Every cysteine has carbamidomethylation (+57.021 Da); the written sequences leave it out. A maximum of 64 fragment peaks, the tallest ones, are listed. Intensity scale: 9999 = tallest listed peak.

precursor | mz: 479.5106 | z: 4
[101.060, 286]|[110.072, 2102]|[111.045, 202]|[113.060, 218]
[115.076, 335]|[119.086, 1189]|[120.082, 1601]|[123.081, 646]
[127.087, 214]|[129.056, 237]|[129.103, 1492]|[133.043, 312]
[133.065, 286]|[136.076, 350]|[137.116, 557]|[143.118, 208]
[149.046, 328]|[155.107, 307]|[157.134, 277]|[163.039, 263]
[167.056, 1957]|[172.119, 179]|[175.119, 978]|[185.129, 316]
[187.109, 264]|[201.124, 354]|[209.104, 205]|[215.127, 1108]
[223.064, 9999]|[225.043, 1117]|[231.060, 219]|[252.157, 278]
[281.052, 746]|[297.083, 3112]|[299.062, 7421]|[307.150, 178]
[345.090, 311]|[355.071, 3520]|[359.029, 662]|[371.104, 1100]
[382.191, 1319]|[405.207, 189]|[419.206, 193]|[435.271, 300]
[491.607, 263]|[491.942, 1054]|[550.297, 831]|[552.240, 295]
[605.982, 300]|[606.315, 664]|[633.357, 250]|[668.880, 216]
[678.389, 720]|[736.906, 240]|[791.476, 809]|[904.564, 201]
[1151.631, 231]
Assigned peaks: y1 175.119 | y3 435.271 | y4 550.297 | y5 678.389 | y6 791.476 | y7 904.564 | y9 1151.631 | y12^2+ 736.906 | y12^3+ 491.607 | y15^3+ 605.982 | a2 187.109 | imm. H 110.072 | imm. F 120.082 | imm. C(cam) 133.043
Shortlist:
1) VDDIHAICSLLKDFLR (confidence 0.99)
PTMs: only the fixed ones; Theoretical neutral mass: 1914.0033 Da; Mass error: +5.2 ppm; Share of listed intensity explained: 17%; Protein: Rac GTPase-activating protein 1 (RACGAP1, Q9H0H5); Position in protein: 412-427; Stretches of unproven order: D2-I4, H5-I7, C8-S9, F14-L15

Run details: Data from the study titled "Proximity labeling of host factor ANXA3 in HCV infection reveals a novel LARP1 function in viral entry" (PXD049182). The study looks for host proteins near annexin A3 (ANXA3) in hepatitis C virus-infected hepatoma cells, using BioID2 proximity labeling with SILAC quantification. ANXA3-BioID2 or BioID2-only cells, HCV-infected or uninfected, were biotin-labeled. Conditions of this sample: organism: Homo sapiens; hepatitis C virus; strain: Huh7.5; material: cell lysate streptavidin pull-down; extract: biotinylated proteins, streptavidin enrichment, in-gel trypsin digest. Digest: trypsin. MS instrument: Q Exactive | fragmentation: HCD.